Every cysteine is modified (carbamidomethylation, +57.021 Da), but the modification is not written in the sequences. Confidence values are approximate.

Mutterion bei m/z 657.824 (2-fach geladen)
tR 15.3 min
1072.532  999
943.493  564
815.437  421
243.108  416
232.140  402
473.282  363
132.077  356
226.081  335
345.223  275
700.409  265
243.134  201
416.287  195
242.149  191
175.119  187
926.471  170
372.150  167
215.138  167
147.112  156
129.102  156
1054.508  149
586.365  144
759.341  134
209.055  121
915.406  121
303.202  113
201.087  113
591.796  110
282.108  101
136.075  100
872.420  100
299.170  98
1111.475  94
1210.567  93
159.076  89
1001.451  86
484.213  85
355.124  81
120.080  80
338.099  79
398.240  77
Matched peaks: 175.119 (y1) | 232.140 (y2) | 345.223 (y3) | 473.282 (y4) | 586.365 (y5) | 700.409 (y6) | 815.437 (y7) | 943.493 (y8) | 1072.532 (y9) | 243.108 (b2) | 372.150 (b3) | 926.471 (y8-NH3) | 591.796 (y10-H2O^2) | 226.081 (b2-NH3) | 355.124 (b3-NH3) | 242.149 (int(IQ)) | 299.170 (int(QLG))
Possible identities:
#1 NQEQDNIQLGR	99%
Mods: none
Elemental formula: C52H87N19O21
Backbone bonds with an ion: 9 of 10
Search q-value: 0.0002

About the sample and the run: Digestion protease: trypsin. Fragmentation by HCD.